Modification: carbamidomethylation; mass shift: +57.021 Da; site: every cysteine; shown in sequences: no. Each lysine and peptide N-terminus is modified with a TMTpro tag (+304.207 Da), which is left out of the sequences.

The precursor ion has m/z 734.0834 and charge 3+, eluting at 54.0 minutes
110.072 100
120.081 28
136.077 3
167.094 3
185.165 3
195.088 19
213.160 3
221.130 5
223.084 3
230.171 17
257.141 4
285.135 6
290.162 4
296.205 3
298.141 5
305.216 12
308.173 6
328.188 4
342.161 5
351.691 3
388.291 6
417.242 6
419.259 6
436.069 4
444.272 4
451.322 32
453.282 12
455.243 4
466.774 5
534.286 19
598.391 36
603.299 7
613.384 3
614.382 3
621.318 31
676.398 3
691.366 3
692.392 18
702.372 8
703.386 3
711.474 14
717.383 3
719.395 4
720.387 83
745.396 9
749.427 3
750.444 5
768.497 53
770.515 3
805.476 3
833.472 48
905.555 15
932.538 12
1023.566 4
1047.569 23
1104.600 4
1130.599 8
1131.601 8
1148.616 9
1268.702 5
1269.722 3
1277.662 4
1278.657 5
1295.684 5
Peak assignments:
451.322: y1
598.391: y2
711.474: y3
768.497: y4
905.555: y5
453.282: y5(2+)
1268.702: y8
419.259: b1
534.286: b2
621.318: b3
720.387: b4
833.472: b5
932.538: b6
1047.569: b7
1148.616: b8
1295.684: b9
702.372: b4-18
1130.599: b8-18
1278.657: b9-17
692.392: a4
805.476: a5
167.094: internal HG-28
185.165: internal VI-28
195.088: internal HG
213.160: internal VI
257.141: internal FH-28
285.135: internal FH
308.173: internal HGL
328.188: internal IVD
455.243: internal FHGL
110.072: Imm-H
120.081: Imm-F
305.216: cleaved tag
1131.601: b8-18 isotope
What it could be:
  NDSVIVDTFHGLFK 0.99
Modified residues: only the fixed ones
Formula: C89[13C]14H160N20[15N]4O28
Share of listed intensity explained: 82%
Bonds covered: 13 of 13
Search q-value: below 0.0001
Order taken from the database: none

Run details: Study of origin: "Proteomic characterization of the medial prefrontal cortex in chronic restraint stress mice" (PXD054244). Organism of origin: Mus musculus. Sample conditions: material: medial prefrontal cortex. The peptides come from proteins digested with trypsin. Measurements were performed with Orbitrap Fusion Lumos as the instrument.